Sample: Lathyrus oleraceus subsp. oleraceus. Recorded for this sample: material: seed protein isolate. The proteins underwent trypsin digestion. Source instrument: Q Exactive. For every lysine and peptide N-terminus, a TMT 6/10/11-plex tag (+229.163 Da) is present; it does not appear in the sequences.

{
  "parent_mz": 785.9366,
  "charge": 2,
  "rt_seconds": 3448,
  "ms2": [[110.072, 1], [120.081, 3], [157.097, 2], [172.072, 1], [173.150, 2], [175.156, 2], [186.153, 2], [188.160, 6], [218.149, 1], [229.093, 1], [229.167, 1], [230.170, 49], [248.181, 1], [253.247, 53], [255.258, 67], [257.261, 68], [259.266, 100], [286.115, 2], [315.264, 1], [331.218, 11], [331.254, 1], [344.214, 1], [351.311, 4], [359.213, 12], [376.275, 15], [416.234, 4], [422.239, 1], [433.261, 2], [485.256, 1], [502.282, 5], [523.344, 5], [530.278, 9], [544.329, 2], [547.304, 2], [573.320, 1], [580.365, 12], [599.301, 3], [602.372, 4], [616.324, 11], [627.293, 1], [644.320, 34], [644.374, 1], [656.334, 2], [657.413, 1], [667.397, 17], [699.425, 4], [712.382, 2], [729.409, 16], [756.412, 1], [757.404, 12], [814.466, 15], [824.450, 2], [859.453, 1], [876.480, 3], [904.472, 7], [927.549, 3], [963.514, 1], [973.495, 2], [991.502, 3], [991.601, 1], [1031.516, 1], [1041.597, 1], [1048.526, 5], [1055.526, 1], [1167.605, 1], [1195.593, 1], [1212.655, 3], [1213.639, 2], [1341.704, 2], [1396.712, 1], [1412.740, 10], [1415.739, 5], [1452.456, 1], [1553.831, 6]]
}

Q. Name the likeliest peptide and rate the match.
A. EGNNIFSGFK
Posterior probability: 0.99

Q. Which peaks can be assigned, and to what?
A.
- 230.17: whole tag
- 644.32: b4
- 667.40: y4
- 729.41: a5
- 376.28: y1
- 814.47: y5
- 359.21: b1
- 757.40: b5
- 580.37: y3
- 616.32: a4
- 331.22: a1
- 530.28: b3
- 904.47: b6
- 523.34: y2
- 1048.53: b8
- 502.28: a3
- 416.23: b2
- 876.48: a6
- 991.50: b7
- 927.55: y6
- 120.08: immonium F
- 1212.66: y9
- 286.12: int. GNN
- 973.50: b7-H2O
- 1195.59: b9
- 963.51: a7
- 627.29: b4-NH3
- 1167.61: a9
- 1041.60: y7

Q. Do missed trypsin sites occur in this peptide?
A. There are none.

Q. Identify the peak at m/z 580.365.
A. m/z 580.365 represents y3, namely the last 3 residues (GFK), charge 1+.